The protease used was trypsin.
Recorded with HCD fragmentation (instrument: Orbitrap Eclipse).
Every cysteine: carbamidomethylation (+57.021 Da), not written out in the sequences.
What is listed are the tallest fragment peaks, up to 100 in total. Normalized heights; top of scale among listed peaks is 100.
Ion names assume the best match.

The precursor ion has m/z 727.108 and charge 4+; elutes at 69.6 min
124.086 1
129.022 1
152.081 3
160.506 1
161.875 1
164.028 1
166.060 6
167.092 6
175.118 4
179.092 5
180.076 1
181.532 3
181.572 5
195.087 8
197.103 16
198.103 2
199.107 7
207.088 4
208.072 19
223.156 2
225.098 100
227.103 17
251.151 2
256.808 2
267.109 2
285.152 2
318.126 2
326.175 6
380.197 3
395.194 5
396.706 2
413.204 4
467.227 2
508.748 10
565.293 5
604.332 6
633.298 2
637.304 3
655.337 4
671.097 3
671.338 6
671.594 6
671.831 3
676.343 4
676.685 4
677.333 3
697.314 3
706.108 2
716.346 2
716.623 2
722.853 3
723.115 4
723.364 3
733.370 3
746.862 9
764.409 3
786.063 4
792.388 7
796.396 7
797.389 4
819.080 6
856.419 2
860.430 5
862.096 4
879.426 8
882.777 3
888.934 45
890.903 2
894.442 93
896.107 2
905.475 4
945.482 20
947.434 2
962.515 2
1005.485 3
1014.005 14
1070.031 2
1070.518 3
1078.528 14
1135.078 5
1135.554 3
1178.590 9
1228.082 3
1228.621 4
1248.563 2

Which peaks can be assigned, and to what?
175.118 y(1); 197.103 a(2); 207.088 b(2)-H2O; 223.156 int HL-CO; 225.098 b(2); 227.103 int PE; 251.151 int HL; 267.109 int EH; 318.126 y(2)-NH3; 326.175 int PEV; 380.197 int IEH; 413.204 int PEVS; 467.227 int SIEH; 508.748 b(9)^2; 565.293 b(10)^2; 604.332 y(5); 633.298 y(10)^2; 637.304 b(6); 655.337 int PEVSIE; 676.343 y(17)^3; 697.314 y(11)^2; 716.346 y(6)-NH3; 722.853 prec-NH3^4; 733.370 y(6); 746.862 y(12)^2; 786.063 y(20)^3; 796.396 y(13)^2; 819.080 y(21)^3; 860.430 y(14)^2; 862.096 y(22)^3; 879.426 b(8); 888.934 y(15)^2; 894.442 y(23)^3; 945.482 y(16)^2; 1005.485 y(17)-NH3^2; 1014.005 y(17)^2; 1070.031 y(18)-NH3^2; 1078.528 y(18)^2; 1135.078 y(19)^2; 1178.590 y(20)^2; 1228.082 b(22)-NH3^2; 1248.563 y(10)-NH3

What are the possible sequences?
SHPEVSIEHLGQVVQCSREEGLVCR
Assignment confidence: very high, 99%
Other possibilities: none close